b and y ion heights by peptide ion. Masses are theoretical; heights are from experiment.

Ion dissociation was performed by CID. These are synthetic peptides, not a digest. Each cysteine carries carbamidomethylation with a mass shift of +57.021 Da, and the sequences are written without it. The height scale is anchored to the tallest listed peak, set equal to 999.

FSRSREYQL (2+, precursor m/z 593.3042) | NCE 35
```text
235.108|68 "b2"
260.160|58 "y2"
317.675|210 "b5++"
382.196|899 "b6++"
391.209|223 "b3"
398.203|12 "y6++"
423.224|79 "y3"
463.728|759 "b7++"
476.254|154 "y7++"
478.241|56 "b4"
519.770|390 "y8++"
527.757|999 "b8++"
552.266|29 "y4"
634.342|168 "b5"
708.367|100 "y5"
763.385|63 "b6"
795.400|536 "y6"
926.448|45 "b7"
951.501|7 "y7"
1038.533|88 "y8"
1054.506|1 "b8"
```

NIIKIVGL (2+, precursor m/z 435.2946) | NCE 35
```text
132.102|4 "y1"
189.123|45 "y2"
228.134|301 "b2"
288.192|16 "y3"
341.218|56 "b3"
341.237|56 "b6++"
369.747|4 "b7++"
378.273|23 "y7++"
401.276|6 "y4"
469.313|2 "b4"
529.371|109 "y5"
582.397|22 "b5"
642.455|999 "y6"
681.466|75 "b6"
738.487|18 "b7"
755.539|2 "y7"
```

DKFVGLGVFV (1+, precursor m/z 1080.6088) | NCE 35
```text
364.223|1 "y3"
391.198|16 "b3"
421.245|3 "y4"
490.266|47 "b4"
534.329|10 "y5"
547.287|58 "b5"
591.350|57 "y6"
660.372|280 "b6"
690.419|62 "y7"
717.393|138 "b7"
816.461|999 "b8"
837.487|47 "y8"
963.530|666 "b9"
965.582|140 "y9"
```

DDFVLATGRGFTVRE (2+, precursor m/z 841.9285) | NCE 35
```text
304.162|5 "y2"
378.130|57 "b3"
403.230|7 "y3"
432.738|4 "y7++"
461.249|5 "y8++"
477.198|30 "b4"
488.248|1 "b9++"
504.278|13 "y4"
511.773|8 "y9++"
516.759|3 "b10++"
547.291|11 "y10++"
590.282|12 "b5"
590.293|12 "b11++"
603.833|15 "y11++"
640.817|3 "b12++"
651.346|10 "y5"
653.367|51 "y12++"
661.319|8 "b6"
690.351|4 "b13++"
708.367|75 "y6"
726.902|999 "y13++"
762.367|24 "b7"
768.402|81 "b14++"
784.415|539 "y14++"
819.388|7 "b8"
864.469|2 "y7"
921.490|5 "y8"
975.489|32 "b9"
1022.538|7 "y9"
1032.511|13 "b10"
1093.575|6 "y10"
1179.579|15 "b11"
1206.659|4 "y11"
1280.627|13 "b12"
1305.727|1 "y12"
1379.695|22 "b13"
1452.796|1 "y13"
1535.797|1 "b14"
```

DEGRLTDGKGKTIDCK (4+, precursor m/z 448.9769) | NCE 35
```text
147.113|9 "y1"
154.075|6 "y2++"
245.077|133 "b2"
268.131|26 "y4++"
274.478|1 "y7+++"
286.145|9 "b5++"
302.098|4 "b3"
307.143|294 "y2"
317.176|9 "y8+++"
318.655|50 "y5++"
324.830|19 "b9+++"
336.183|999 "y9+++"
336.669|999 "b6++"
374.525|36 "y10+++"
386.535|9 "b11+++"
394.183|14 "b7++"
408.208|51 "y11+++"
411.213|202 "y7++"
420.218|287 "b12+++"
422.170|163 "y3"
457.912|38 "b13+++"
458.199|38 "b4"
475.260|19 "y8++"
486.741|63 "b9++"
496.255|106 "b14+++"
497.936|30 "y13+++"
503.771|184 "y9++"
515.252|55 "b10++"
516.944|805 "y14+++"
535.254|103 "y4"
549.598|51 "b15+++"
559.958|132 "y15+++"
561.285|97 "y10++"
571.283|69 "b5"
579.299|311 "b11++"
611.808|38 "y11++"
629.823|10 "b12++"
636.302|46 "y5"
668.350|9 "y12++"
672.331|27 "b6"
686.365|20 "b13++"
743.878|5 "b14++"
746.401|2 "y13++"
764.397|2 "y6"
774.912|1 "y14++"
787.358|223 "b7"
821.419|9 "y7"
844.380|5 "b8"
972.474|4 "b9"
1006.535|1 "y9"
1029.496|2 "b10"
```

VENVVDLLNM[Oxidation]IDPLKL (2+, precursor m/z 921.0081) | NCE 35
```text
260.197|26 "y2"
343.161|111 "b3"
373.281|24 "y3"
442.230|46 "b4"
470.334|848 "y4"
541.298|187 "b5"
585.361|428 "y5"
593.349|54 "y10++"
656.325|86 "b6"
698.445|140 "y6"
700.397|27 "y12++"
749.931|202 "y13++"
769.409|165 "b7"
806.953|228 "y14++"
845.480|123 "y7"
855.461|999 "b15++"
871.474|73 "y15++"
882.493|463 "b8"
959.523|394 "y8"
996.536|112 "b9"
1072.607|272 "y9"
1143.571|144 "b10"
1185.691|66 "y10"
1256.656|367 "b11"
1300.718|226 "y11"
1371.682|621 "b12"
1399.786|160 "y12"
1468.735|66 "b13"
1581.819|507 "b14"
1612.898|105 "y14"
```

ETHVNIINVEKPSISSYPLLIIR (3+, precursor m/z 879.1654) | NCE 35
```text
288.203|48 "y2"
291.138|10 "b5++"
314.231|11 "y5++"
362.758|18 "y6++"
368.156|72 "b3"
401.287|69 "y3"
404.222|7 "b7++"
444.289|23 "y7++"
461.243|14 "b8++"
467.225|115 "b4"
514.371|50 "y4"
531.321|15 "y9++"
575.299|19 "b10++"
581.268|56 "b5"
627.455|20 "y5"
631.379|31 "y11++"
639.346|39 "b11++"
679.906|559 "y12++"
694.352|172 "b6"
724.508|654 "y6"
731.388|49 "b13++"
743.953|264 "y13++"
787.930|240 "b14++"
807.436|212 "b7"
808.475|380 "y14++"
831.446|160 "b15++"
887.571|255 "y7"
915.030|178 "y16++"
921.479|62 "b8"
956.494|236 "b17++"
971.572|742 "y17++"
974.603|280 "y8"
1005.021|55 "b18++"
1020.547|237 "b9"
1028.114|23 "y18++"
1061.563|519 "b19++"
1061.635|519 "y9"
1085.136|999 "y19++"
1118.105|36 "b20++"
1134.670|366 "y20++"
1149.590|370 "b10"
1174.647|213 "b21++"
1174.719|213 "y10"
1231.189|18 "b22++"
1253.723|16 "y22++"
1261.751|116 "y11"
1277.685|95 "b11"
1358.804|743 "y12"
1374.738|7 "b12"
1486.899|34 "y13"
1615.942|6 "y14"
1661.886|12 "b15"
1715.010|2 "y15"
```

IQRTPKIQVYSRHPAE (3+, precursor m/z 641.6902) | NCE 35
```text
219.098|16 "y2"
227.108|3 "y4++"
242.150|12 "b2"
250.153|1 "b4++"
305.159|1 "y5++"
316.150|135 "y3"
362.727|17 "b6++"
398.251|22 "b3"
419.269|53 "b7++"
430.206|7 "y7++"
453.209|22 "y4"
479.741|13 "y8++"
483.298|42 "b8++"
499.299|34 "b4"
532.832|50 "b9++"
543.770|33 "y9++"
596.352|40 "b5"
600.312|100 "y10++"
609.310|113 "y5"
614.364|999 "b10++"
657.880|6 "b11++"
664.359|7 "y11++"
696.342|102 "y6"
724.446|96 "b6"
735.931|106 "b12++"
763.410|20 "y13++"
804.460|776 "b13++"
837.531|44 "b7"
841.460|36 "y14++"
859.406|218 "y7"
888.505|264 "b15++"
905.490|19 "y15++"
958.474|104 "y8"
965.589|6 "b8"
1064.657|5 "b9"
1086.533|36 "y9"
1199.617|9 "y10"
1227.721|2 "b10"
```

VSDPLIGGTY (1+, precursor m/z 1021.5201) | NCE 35
```text
302.135|3 "b3"
340.150|2 "y3"
397.172|14 "y4"
399.187|5 "b4"
510.256|159 "y5"
512.271|107 "b5"
623.340|12 "y6"
625.356|999 "b6"
682.377|317 "b7"
720.393|682 "y7"
739.398|320 "b8"
835.420|152 "y8"
840.446|907 "b9"
922.452|8 "y9"
```